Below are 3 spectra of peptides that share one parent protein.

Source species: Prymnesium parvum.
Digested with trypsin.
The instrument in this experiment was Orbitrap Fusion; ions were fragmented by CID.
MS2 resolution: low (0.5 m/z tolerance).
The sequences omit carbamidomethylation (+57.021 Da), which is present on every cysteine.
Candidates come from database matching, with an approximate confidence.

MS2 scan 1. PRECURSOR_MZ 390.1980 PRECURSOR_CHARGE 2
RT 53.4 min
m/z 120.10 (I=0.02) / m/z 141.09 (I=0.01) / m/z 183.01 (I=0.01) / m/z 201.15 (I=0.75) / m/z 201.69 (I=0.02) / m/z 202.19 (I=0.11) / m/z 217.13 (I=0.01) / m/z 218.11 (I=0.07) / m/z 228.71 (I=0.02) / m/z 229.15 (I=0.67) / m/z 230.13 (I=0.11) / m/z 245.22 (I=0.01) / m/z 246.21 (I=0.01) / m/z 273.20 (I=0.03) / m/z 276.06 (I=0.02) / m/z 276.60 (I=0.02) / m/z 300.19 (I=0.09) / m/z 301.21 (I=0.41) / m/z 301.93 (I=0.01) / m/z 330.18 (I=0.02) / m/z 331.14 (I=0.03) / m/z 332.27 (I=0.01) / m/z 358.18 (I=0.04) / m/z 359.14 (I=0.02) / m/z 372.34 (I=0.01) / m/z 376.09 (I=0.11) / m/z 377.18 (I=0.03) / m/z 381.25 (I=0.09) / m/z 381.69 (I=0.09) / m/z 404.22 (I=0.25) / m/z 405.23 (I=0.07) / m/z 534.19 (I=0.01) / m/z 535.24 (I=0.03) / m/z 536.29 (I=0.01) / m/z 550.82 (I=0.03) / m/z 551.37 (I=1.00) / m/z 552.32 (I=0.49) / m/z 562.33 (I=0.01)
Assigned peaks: 201.15 [a2], 218.11 [y2], 229.15 [b2], 276.06 [y5(2+)], 358.18 [b3-18], 376.09 [b3], 377.18 [b3 M+1], 381.25 [precursor-18(2+)], 404.22 [y4], 551.37 [y5], 552.32 [y5 M+1]
Candidate: DLFGEAK (98%)

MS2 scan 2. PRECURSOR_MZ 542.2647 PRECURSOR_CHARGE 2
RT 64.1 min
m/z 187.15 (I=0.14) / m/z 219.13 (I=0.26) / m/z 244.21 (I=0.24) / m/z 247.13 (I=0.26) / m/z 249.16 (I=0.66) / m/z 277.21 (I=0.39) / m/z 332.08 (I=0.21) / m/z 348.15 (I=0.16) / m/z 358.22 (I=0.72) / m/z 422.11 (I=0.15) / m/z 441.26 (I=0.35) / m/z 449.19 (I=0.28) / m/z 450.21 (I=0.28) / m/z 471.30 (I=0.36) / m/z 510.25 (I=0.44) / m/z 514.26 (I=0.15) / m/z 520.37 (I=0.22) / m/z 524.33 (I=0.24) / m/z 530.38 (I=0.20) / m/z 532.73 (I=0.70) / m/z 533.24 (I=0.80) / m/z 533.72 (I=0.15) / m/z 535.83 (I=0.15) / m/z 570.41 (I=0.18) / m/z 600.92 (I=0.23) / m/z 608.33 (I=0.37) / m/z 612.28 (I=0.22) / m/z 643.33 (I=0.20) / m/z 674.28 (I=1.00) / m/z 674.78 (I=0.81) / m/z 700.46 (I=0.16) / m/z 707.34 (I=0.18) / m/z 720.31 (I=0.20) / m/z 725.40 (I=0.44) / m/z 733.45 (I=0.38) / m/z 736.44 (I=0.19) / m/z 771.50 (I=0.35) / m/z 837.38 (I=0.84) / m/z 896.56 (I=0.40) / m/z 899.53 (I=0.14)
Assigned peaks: 219.13 [a2], 247.13 [b2], 348.15 [b3], 422.11 [y4], 533.24 [precursor-18(2+)], 608.33 [y5], 736.44 [y6], 837.38 [y7]
Candidate: M(ox)VTQWGFAK (99%)

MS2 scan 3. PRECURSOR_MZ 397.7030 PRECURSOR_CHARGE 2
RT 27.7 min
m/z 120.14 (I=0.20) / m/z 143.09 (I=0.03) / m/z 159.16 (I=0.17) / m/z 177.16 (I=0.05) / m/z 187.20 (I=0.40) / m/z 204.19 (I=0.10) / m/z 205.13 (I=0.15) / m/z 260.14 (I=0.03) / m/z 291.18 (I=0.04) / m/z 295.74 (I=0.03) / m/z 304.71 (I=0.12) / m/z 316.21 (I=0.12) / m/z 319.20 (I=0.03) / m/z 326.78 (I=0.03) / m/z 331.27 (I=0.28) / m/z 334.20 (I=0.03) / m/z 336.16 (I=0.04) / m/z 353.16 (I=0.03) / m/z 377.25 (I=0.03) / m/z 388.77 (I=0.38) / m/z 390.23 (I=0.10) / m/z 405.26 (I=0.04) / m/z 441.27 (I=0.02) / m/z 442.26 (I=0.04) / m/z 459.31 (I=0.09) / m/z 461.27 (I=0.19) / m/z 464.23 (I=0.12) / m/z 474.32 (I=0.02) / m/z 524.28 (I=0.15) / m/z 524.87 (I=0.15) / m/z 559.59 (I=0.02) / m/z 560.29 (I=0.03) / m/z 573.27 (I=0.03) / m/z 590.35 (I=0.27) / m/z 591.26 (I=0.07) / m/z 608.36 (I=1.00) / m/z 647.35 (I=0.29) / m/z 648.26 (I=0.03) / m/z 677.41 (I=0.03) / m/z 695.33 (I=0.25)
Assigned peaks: 120.14 [immonium F], 159.16 [a2], 187.20 [b2], 204.19 [y2], 304.71 [y6(2+)], 316.21 [b3-18], 319.20 [y3], 334.20 [b3], 377.25 [a4], 388.77 [precursor-18(2+)], 390.23 [y4], 405.26 [b4], 461.27 [y5], 573.27 [b6-18], 590.35 [y6-18], 608.36 [y6], 677.41 [y7-18], 695.33 [y7]
Candidate: VSFAADGK (99%)

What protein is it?
AAA+ ATPase domain-containing protein (AB1Y20_006266, A0AB34J1D8).

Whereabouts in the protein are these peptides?
VSFAADGK (86-93), DLFGEAK (283-289), MVTQWGFAK (558-566).

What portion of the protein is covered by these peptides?
24 of 667 residues, which is 4%.